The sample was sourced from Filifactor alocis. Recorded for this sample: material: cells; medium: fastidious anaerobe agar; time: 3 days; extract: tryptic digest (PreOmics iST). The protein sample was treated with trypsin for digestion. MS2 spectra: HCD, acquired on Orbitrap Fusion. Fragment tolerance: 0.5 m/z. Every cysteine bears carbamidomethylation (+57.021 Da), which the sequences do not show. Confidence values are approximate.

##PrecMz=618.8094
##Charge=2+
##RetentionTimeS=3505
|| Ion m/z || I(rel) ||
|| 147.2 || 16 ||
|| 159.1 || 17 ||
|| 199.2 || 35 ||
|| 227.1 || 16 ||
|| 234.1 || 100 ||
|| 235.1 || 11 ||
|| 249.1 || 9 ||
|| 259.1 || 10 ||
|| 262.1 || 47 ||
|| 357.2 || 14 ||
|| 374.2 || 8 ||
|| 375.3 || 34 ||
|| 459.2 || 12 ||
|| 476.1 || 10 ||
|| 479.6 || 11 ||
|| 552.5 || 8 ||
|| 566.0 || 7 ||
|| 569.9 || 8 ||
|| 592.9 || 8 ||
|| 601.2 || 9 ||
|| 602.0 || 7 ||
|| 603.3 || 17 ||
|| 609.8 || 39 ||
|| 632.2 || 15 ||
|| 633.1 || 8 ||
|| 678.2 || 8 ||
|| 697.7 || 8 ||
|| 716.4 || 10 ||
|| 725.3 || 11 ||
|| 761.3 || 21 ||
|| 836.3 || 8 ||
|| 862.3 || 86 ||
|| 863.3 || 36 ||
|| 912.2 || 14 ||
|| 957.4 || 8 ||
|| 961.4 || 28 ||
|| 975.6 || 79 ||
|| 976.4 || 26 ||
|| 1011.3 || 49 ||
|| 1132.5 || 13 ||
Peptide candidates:
* NFLTEEENIK | confident
Cleavages seen: 6 of 9; Protein's organism: Filifactor alocis; Neutral mass: 1235.604 Da; Residues whose order the peaks leave open: N1-F2, N8-I9
Fragment matches: {"y1": 147.2, "y3": 374.2, "y5": 632.2, "y6": 761.3, "y7": 862.3, "y8": 975.6, "b2": 262.1, "b3": 375.3, "b4": 476.1, "y8-18": 957.4, "b4-17": 459.2, "b6-18": 716.4, "a2": 234.1, "b3-18 or y3-17": 357.2, "p-18^2+": 609.8, "y5 13C": 633.1, "y8 13C": 976.4}